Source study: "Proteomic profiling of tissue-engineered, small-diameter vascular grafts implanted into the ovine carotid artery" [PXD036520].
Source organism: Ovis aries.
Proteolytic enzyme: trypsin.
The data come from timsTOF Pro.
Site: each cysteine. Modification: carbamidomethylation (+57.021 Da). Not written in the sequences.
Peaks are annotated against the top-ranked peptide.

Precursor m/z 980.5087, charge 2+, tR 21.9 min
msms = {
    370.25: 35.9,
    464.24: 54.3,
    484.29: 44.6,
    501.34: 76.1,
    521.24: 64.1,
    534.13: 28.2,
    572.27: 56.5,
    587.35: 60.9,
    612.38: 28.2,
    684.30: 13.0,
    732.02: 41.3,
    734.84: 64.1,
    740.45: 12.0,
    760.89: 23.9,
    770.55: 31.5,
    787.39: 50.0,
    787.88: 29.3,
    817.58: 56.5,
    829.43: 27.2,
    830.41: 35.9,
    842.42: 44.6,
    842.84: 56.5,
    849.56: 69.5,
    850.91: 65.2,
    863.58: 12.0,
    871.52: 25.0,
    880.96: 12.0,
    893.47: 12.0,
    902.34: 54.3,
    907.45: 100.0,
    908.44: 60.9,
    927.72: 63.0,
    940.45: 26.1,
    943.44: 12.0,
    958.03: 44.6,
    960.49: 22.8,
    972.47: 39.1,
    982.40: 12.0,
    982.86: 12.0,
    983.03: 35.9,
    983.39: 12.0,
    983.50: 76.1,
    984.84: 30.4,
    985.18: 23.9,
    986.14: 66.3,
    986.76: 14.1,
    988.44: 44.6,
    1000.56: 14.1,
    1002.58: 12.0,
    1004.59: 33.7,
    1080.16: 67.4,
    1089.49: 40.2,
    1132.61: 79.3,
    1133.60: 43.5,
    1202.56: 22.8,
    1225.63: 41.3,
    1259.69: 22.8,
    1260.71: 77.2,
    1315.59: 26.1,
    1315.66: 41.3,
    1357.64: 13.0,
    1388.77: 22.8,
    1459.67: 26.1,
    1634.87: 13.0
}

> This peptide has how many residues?
16 amino acid residues.

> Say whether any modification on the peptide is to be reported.
No, there is none to report.

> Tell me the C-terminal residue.
Lysine, written K.

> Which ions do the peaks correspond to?
907.45: b15++, 501.34: y4+, 850.91: b14++, 572.27: b5+, 1089.49: b9+, 612.38: y5-H2O+, 1459.67: b12+, 871.52: y7+, 1202.56: b10+, 1259.69: y10+, 1388.77: y11+, 1000.56: y8+, 880.96: y14++

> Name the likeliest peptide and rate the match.
AQKDEEKMEIQEIQLK
P(correct): 0.99

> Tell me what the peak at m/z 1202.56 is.
The peak at m/z 1202.56 is b10+: the first 10 residues (AQKDEEKMEI), charge 1+.

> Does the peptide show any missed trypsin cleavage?
The chain stayed uncut after K3 and K7, which makes 2.

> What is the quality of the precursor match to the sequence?
theoretical_mz=980.5064; error=+2.3 ppm.